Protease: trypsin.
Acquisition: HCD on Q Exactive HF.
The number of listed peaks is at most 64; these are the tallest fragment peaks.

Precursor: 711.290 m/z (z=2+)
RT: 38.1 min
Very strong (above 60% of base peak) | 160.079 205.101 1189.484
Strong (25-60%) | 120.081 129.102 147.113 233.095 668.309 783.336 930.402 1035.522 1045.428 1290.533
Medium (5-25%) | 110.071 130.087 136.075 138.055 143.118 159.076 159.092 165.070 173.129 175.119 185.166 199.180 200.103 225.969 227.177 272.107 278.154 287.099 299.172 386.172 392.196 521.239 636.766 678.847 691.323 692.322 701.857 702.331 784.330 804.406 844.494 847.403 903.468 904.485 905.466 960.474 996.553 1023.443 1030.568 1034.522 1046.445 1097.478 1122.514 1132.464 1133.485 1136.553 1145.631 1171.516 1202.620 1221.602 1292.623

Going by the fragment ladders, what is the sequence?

Converting the precursor at m/z 711.290 (2+) to neutral mass gives 1420.565 Da.

y ions, from the C-terminus, starting at water plus a proton (19.018):
y1 147.113: +128.095 = K
y2 278.154: +131.041 = M
y3 392.196: +114.042 = N
y4 521.239: +129.043 = E
y5 668.309: +147.070 = F
y6 783.336: +115.027 = D
y7 930.402: +147.066 = F
y8 1045.428: +115.026 = D
y9 1132.464: +87.036 = S
y10 1189.484: +57.020 = G
y11 1290.533: +101.049 = T
Gap between the last y ion and the whole peptide (MH+): 131.04 = M

The peptide matched here is MTGSDFDFENMK; its mass is calculated as 1420.564 Da.

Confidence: near certain, 99%
Explained peaks: {"y1": 147.113, "y2": 278.154, "y3": 392.196, "y4": 521.239, "y5": 668.309, "y6": 783.336, "y7": 930.402, "y8": 1045.428, "y9": 1132.464, "y10": 1189.484, "y11": 1290.533, "b2": 233.095, "y1-18": 129.102, "y1-17": 130.087, "y11-18(2+)": 636.766, "b3-18": 272.107, "a2": 205.101, "int TG": 159.076, "imm(F)": 120.081}